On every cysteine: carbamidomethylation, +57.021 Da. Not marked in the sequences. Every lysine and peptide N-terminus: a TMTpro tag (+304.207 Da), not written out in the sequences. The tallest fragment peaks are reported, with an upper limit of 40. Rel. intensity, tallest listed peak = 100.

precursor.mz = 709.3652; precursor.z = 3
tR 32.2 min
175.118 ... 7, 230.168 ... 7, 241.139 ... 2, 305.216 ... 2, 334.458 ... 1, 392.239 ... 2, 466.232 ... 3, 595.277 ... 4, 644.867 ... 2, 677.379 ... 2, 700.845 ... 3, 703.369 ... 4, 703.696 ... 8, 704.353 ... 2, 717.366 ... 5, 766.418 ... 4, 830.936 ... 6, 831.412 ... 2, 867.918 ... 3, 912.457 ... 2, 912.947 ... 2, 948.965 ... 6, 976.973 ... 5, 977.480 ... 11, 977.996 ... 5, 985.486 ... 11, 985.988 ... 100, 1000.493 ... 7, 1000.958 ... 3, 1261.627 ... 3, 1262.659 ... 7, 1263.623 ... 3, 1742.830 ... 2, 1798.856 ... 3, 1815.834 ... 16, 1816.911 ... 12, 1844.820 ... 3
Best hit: SATEYKNEEYQR (0.99)
Molecular formula: C80[13C]14H146N20[15N]4O31
Theoretical neutral mass: 2125.0937 Da
Precursor error: -9.4 ppm
Cleavages seen: 7 of 11
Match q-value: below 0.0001
Protein: YTH domain-containing protein 1 (YTHDC1, Q96MU7)
Organism: Homo sapiens
Measured neutral mass: 2125.074 Da
Residues whose order the peaks leave open: A2-E4, Y5-K6, N7-E8
Annotated peaks:
703.696	precursor-NH3+++
175.118	y1
830.936	b9++
717.366	y8++
766.418	b8++
703.369	precursor-H2O+++
595.277	y4
466.232	y3
867.918	y11++
644.867	b6++
912.457	b10++
392.239	b1

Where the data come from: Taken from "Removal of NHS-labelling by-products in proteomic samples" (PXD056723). Species listed for the study: Homo sapiens and Bos taurus. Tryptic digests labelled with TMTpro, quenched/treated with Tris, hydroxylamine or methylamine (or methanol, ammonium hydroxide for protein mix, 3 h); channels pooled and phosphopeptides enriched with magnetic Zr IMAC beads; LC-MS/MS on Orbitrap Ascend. Sample details: strain: Expi293; material: cell line tryptic peptides; treatment: Tris quench. Proteins were proteolysed with trypsin. Run on Orbitrap Ascend, fragmented with HCD.